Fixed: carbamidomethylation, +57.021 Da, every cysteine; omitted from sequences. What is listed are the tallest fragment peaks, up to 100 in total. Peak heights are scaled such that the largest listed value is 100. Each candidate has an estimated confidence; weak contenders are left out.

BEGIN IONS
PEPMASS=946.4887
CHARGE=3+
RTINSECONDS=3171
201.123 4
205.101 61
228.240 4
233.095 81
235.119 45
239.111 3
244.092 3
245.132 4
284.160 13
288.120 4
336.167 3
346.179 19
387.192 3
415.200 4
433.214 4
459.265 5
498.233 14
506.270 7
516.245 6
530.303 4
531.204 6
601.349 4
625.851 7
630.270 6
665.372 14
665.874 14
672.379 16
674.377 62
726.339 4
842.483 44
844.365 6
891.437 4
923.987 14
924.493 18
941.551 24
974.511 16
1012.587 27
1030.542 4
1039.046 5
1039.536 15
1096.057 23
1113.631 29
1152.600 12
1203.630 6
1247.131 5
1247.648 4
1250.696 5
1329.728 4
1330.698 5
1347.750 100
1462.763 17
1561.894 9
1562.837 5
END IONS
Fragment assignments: 201.12 internal LS, 205.10 a2, 233.10 b2, 235.12 internal PH, 239.11 internal HT, 244.09 internal NE, 245.13 internal ML, 288.12 internal ETG, 336.17 internal PHT, 346.18 b3, 415.20 b4-18, 433.21 b4, 459.27 y4, 506.27 internal PHTAV, 516.25 b5-18, 530.30 y5, 625.85 y13^2+, 665.37 y14-18^2+, 665.87 y14-18^2+ 13C, 672.38 y7, 674.38 y14^2+, 842.48 y9, 923.99 y19^2+, 924.49 y19^2+ 13C, 941.55 y10, 974.51 y20^2+, 1012.59 y11, 1096.06 y22^2+, 1113.63 y12, 1152.60 y23^2+, 1250.70 y13, 1329.73 y14-18, 1347.75 y14, 1462.76 y15
Match: TMLSTLNETGEVVDPHTAVGLAAAQGVR (confidence 99%)
Chemical formula: C120H201N35O42S | Monoisotopic mass: 2836.4389 Da | Error: +1.9 ppm | Explained intensity: 85% | Source protein: Threonine synthase (CCNA_03510, A0A0H3CCG0) | Location: 371-398 | Precursor neutral mass: 2836.444 Da | Order taken from the database: T1-M2, N7-E8, G10-V13, G20-L21, Q25-R28

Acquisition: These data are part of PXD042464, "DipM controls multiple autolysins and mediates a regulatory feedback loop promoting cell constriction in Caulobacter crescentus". The sample is from Caulobacter vibrioides. Recorded for this sample: strain: NA1000 derivative; material: cells; extract: anti-FLAG co-immunoprecipitation after formaldehyde crosslinking. Peptides were generated by digestion with trypsin. The instrument was Q Exactive Plus, and the fragmentation method was HCD.